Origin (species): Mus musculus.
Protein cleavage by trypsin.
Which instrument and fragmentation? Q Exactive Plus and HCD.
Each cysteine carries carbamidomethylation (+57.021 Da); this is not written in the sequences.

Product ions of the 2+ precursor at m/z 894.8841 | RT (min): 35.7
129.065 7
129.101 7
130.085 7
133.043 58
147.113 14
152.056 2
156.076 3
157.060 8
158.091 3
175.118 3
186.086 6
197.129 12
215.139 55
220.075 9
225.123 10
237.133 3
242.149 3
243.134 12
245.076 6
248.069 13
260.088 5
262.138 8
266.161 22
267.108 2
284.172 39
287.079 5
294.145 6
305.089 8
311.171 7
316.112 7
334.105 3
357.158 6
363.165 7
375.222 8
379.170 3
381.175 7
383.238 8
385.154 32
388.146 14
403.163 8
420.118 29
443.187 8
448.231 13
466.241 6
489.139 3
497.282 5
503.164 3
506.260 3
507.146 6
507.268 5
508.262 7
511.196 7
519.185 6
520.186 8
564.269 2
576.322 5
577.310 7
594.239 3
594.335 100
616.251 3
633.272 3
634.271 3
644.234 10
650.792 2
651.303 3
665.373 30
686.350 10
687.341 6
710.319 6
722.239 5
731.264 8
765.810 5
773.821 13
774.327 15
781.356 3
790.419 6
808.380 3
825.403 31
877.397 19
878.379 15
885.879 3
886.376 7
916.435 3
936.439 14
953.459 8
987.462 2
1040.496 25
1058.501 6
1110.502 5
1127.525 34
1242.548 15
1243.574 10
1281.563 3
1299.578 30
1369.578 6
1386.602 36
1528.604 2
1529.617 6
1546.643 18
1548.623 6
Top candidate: EICSGN(+0.98)SSQCAPNVHK - firm
Calculated monoisotopic mass: 1787.7567 Da | Mass error: -1.7 ppm | Matched intensity: 72% | Bond coverage: 14 of 15 | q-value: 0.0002 | Observed mass: 1787.754 Da
Assignments:
| m/z | ion |
|---|---|
| 594.335 | y5 |
| 133.043 | imm(C(cam)) |
| 215.139 | a2 |
| 284.172 | y2 |
| 1386.602 | y13 |
| 1127.525 | y10 |
| 385.154 | b3-H2O |
| 825.403 | y7 |
| 1299.578 | y12 |
| 665.373 | y6 |
| 420.118 | internal CSGN(+0.98) |
| 1040.496 | y9 |
| 266.161 | y2-H2O |
| 1546.643 | y14 |
| 1242.548 | y11 |
| 774.327 | y14 2+ isotope |
| 936.439 | y8-NH3 |
| 147.113 | y1 |
| 448.231 | internal PNVH |
| 773.821 | y14 2+ |
| 248.069 | internal CS |
| 243.134 | b2 |
| 225.123 | b2-H2O |
| 644.234 | b6-H2O |
| 220.075 | internal CS-CO |
| 731.264 | b7-H2O |
| 953.459 | y8 |
| 403.163 | b3 |
| 305.089 | internal CSG |
| 383.238 | y3 |
| 130.085 | y1-NH3 |
| 311.171 | internal PNV |
| 577.310 | y5-NH3 |
| 129.101 | y1-H2O |
| 886.376 | p-NH3 2+ |
| 1369.578 | y13-NH3 |
| 1529.617 | y14-NH3 |
| 1110.502 | y10-NH3 |
| 497.282 | y4 |
| 287.079 | internal CSG-H2O |
| 260.088 | internal SGN(+0.98) |
| 885.879 | p-H2O 2+ |
| 808.380 | y7-NH3 |
| 1281.563 | y12-H2O |
| 237.133 | internal VH |
| 564.269 | y10 2+ |